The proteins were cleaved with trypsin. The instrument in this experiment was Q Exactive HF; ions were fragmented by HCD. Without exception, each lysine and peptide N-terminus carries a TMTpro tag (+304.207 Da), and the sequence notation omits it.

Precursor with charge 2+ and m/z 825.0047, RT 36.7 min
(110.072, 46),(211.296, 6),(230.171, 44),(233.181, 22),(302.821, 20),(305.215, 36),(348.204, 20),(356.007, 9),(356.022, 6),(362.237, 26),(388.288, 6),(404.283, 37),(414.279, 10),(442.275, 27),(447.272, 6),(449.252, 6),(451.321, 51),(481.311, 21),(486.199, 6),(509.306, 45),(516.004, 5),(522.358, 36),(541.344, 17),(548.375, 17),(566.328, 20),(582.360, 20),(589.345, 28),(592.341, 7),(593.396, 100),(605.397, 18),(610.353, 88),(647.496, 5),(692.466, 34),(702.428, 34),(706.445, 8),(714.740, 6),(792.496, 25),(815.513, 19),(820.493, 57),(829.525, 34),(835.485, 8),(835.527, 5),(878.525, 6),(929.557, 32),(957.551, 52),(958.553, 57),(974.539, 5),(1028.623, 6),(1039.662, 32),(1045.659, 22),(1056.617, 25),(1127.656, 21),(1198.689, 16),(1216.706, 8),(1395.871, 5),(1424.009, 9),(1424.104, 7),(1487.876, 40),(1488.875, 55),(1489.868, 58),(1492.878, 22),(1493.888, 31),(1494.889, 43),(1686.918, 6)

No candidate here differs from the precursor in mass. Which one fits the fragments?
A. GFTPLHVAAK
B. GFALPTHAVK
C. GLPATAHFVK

It is A, GFTPLHVAAK. Per candidate, the matched b and y ions number 14 for A, 4 for B and 3 for C.

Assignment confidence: good, 90%
Annotated peaks: 451.321: y1, 522.358: y2, 593.396: y3, 692.466: y4, 829.525: y5, 1039.662: y7, 362.237: b1, 509.306: b2, 610.353: b3, 820.493: b5, 957.551: b6, 1056.617: b7, 1127.656: b8, 1198.689: b9, 592.341: b3-H2O, 481.311: a2, 582.360: a3, 792.496: a5, 929.557: a6, 1028.623: a7, 348.204: internal PLH, 447.272: internal PLHV, 449.252: internal TPLH, 589.345: internal PLHVAA, 110.072: imm. H, 305.215: intact tag, 958.553: b6 M+1